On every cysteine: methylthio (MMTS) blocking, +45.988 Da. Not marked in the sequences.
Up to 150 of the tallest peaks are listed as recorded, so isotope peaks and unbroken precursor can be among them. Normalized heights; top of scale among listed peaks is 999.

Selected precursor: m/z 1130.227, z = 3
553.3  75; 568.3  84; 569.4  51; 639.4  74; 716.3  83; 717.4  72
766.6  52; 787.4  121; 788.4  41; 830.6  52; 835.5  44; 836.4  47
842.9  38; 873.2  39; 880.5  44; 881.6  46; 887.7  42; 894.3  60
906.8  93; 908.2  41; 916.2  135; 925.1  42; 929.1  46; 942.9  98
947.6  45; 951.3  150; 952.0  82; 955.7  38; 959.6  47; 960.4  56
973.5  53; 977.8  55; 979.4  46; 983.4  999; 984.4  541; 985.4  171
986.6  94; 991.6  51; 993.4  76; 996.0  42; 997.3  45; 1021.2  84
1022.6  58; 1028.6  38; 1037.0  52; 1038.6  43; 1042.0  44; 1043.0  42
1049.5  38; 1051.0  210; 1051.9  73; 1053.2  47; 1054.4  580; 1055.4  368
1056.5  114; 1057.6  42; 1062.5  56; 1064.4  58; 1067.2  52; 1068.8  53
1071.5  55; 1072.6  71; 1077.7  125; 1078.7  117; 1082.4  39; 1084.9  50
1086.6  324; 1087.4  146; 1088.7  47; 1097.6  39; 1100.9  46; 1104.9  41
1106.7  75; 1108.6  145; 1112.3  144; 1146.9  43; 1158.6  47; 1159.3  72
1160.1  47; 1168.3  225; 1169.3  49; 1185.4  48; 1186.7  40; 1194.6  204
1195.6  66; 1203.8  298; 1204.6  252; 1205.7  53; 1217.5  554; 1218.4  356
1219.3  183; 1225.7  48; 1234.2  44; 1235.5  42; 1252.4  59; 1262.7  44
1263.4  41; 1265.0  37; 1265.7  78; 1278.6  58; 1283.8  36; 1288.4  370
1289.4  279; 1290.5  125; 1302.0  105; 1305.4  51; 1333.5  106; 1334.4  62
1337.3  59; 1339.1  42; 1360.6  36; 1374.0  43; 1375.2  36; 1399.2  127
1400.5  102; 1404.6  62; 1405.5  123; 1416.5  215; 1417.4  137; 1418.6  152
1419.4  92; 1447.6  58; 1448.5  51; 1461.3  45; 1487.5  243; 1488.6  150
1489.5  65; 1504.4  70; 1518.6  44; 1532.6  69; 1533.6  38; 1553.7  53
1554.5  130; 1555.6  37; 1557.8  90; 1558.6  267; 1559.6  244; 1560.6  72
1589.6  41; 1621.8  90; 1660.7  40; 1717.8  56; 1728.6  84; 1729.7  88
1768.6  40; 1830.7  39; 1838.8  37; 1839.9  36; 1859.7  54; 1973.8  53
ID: APSKPASPVSGYYVQQGIAAQAYAPVAYNYEK
Estimated confidence: 0.99
Elemental formula: C156H230N38O47
Explained intensity: 51%
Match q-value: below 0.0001
Protein: Chitinase-like protein (A0A8K1P6M2)
Species: Bemisia tabaci
Measured neutral mass: 3387.659 Da
Assignments:
983.4 y8
1054.4 y9
1217.5 y10
1288.4 y11
1416.5 y12
1487.5 y13
1558.6 y14
1728.6 y16
979.4 b11
1404.6 b14
1532.6 b15
1660.7 b16
1717.8 b17
1830.7 b18
916.2 b18^2
951.3 b19^2
1051.0 b21^2
1086.6 b22^2
1168.3 b23^2
1203.8 b24^2
1302.0 b26^2
1418.6 b28^2
1621.8 b31^2
906.8 b18-H2O^2
1194.6 b24-H2O^2
942.9 b19-NH3^2 or b19-H2O^2
984.4 y8 isotope
1055.4 y9 isotope
1218.4 y10 isotope
1289.4 y11 isotope
1417.4 y12 isotope
1488.6 y13 isotope
1533.6 b15 isotope
1559.6 y14 isotope
1729.7 y16 isotope

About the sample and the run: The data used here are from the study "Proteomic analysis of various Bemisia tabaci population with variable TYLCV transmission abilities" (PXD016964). Species of origin: Bemisia tabaci. Protein cleavage by trypsin. Instrument = LTQ Orbitrap Velos. Fragment masses are of low resolution, good to about 0.5 m/z.